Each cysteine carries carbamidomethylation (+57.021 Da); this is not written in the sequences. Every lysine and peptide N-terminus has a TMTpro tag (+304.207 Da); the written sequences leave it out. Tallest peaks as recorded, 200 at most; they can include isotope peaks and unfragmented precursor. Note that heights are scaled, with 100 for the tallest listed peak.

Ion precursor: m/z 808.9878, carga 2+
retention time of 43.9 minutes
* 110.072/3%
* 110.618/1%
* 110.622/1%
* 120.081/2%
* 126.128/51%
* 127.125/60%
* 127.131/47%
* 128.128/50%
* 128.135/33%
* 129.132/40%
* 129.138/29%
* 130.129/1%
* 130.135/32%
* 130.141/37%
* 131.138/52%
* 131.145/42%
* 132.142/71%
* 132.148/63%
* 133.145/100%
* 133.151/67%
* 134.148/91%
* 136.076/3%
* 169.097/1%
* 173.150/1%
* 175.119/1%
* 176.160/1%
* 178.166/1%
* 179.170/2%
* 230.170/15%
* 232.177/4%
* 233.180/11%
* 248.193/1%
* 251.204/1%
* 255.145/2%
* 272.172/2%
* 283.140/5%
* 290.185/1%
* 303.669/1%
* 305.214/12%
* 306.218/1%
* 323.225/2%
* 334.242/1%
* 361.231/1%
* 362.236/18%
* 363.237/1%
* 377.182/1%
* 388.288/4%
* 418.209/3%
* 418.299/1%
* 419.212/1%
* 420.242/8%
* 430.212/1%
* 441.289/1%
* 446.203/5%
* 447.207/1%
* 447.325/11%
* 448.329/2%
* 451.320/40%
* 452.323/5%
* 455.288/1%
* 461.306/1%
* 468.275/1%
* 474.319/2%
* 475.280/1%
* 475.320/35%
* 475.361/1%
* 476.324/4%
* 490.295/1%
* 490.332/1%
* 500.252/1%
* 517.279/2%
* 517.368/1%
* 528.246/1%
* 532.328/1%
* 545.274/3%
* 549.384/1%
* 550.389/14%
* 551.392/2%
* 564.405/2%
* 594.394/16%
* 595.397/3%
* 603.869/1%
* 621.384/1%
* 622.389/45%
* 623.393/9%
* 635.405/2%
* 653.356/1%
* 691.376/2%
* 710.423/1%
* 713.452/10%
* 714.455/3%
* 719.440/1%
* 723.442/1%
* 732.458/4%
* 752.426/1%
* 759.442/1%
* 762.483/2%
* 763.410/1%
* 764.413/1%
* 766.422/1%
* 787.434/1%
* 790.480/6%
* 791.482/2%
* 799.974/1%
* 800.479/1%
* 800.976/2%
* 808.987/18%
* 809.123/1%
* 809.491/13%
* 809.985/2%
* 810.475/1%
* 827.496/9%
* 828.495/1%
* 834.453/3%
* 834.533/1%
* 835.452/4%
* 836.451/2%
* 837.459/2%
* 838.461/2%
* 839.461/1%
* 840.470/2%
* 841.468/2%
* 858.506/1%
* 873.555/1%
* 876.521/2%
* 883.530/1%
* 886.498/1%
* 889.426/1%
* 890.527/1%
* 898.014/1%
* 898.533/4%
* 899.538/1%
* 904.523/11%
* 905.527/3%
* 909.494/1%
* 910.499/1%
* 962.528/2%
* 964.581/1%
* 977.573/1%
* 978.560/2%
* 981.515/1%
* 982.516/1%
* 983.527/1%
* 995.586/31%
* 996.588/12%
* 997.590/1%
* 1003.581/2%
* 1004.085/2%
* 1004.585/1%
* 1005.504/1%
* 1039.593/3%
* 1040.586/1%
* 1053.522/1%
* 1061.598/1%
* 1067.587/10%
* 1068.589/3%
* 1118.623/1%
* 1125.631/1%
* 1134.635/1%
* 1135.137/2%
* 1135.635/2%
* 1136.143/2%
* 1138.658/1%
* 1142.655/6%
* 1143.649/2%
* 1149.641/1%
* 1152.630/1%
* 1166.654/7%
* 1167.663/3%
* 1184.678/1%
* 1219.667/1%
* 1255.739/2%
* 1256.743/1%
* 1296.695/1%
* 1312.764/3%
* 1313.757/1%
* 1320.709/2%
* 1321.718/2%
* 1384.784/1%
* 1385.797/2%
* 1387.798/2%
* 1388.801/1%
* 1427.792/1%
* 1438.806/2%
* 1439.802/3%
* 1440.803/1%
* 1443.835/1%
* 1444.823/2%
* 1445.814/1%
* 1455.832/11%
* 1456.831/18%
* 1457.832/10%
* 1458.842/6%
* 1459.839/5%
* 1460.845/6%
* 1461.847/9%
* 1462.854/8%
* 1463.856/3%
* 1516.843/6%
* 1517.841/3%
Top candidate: GLFPANYVK, 95%
Monoisotopic mass: 1615.9583 Da
Matched intensity: 82%
Precursor neutral mass: 1615.961 Da
Peak assignments: y1 +K = 451.320 | y2 +V = 550.389 | y3 +Y = 713.452 | y4 +N = 827.496 | y5 +A = 898.533 | y6 +P = 995.586 | y7 +F = 1142.655 | y8 +L = 1255.739 | b1 +G = 362.236 | b2 +L = 475.320 | b3 +F = 622.389 | b4 +P = 719.440 | b5 +A = 790.480 | b6 +N = 904.523 | b7 +Y = 1067.587 | b8 +V = 1166.654 | y4-H2O = 809.491 | y6-NH3 = 978.560 | y7-NH3 = 1125.631 | a1 = 334.242 | a2 = 447.325 | a3 = 594.394 | a5 = 762.483 | a7 = 1039.593 | a8 = 1138.658 | precursor-H2O 2+ = 799.974 | precursor-NH3 2+ = 800.479 | precursor 2+ = 808.987 | internal-PA = 169.097 | internal-PAN = 283.140 | internal-NYV = 377.182 | internal-FPAN = 430.212 | internal-PANY = 446.203 | internal-PANYV = 545.274 | imm. F = 120.081 | imm. Y = 136.076 | tag ion = 305.214 | reporter = 126.128 | reporter = 127.125 | reporter = 127.131 | reporter = 128.128 | reporter = 128.135 | reporter = 129.132 | reporter = 129.138 | reporter = 130.129 | reporter = 130.135 | reporter = 130.141 | reporter = 131.138 | reporter = 131.145 | reporter = 132.142 | reporter = 132.148 | reporter = 133.145 | reporter = 133.151 | reporter = 134.148 | tag ion isotope = 306.218 | b1 isotope = 363.237 | internal-PANY isotope = 447.207 | a2 isotope = 448.329 | y1 isotope = 452.323 | b2 isotope = 476.324 | y2 isotope = 551.392 | a3 isotope = 595.397 | b3 isotope = 623.393 | y3 isotope = 714.455 | b5 isotope = 791.482 | y4 isotope = 828.495 | y5 isotope = 899.538 | b6 isotope = 905.527 | y6 isotope = 996.588 | y6 2nd isotope = 997.590 | b7 isotope = 1068.589 | y7 isotope = 1143.649 | b8 isotope = 1167.663 | y8 isotope = 1256.743

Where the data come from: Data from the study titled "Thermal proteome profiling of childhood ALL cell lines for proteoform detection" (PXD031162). The sample was sourced from Homo sapiens. The sample: material: cells; health: childhood B cell precursor acute lymphoblastic leukemia; extract: soluble protein after heat treatment; fraction: 56. enzyme=trypsin. Spectra were acquired by HCD fragmentation; the instrument was Q Exactive HF.